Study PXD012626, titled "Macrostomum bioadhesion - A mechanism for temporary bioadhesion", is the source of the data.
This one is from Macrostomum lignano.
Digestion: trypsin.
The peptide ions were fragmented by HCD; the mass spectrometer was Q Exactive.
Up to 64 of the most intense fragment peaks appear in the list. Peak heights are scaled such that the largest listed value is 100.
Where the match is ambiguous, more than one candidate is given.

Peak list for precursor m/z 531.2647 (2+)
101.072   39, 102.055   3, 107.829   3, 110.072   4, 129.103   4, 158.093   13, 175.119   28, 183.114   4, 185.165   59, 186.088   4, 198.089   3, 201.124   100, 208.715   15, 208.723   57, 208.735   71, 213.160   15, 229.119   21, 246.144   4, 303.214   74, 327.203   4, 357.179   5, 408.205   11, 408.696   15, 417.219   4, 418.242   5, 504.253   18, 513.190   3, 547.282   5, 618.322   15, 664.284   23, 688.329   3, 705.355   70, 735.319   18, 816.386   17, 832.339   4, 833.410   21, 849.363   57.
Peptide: DLQSAEDKR
Match confidence: 99%
Modified residues: none
Molecular formula: C42H72N14O18
Precursor mass error: -0.1 ppm
Cleavages seen: 7 of 8
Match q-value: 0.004
Residues whose order the peaks leave open: D1-L2
Ions assigned: imm. Q at 101.072, imm. E at 102.055, y1-NH3+ at 158.093, y1+ at 175.119, a2+ at 201.124, b2+ at 229.119, y2+ at 303.214, b3+ at 357.179, y7-H2O++ at 408.205, y7-NH3++ at 408.696, y3+ at 418.242, y4+ at 547.282, y5+ at 618.322, y6-NH3+ at 688.329, y6+ at 705.355, y7-NH3+ at 816.386, y7+ at 833.410
Further peaks fit a co-eluting peptide: LVNAC[Carbamidomethyl]SGNAR (2+, m/z 531.26): b2+ at 213.160, b3+ at 327.203, y4+ at 417.219, y5+ at 504.253, y6+ at 664.284, y7+ at 735.319, y8+ at 849.363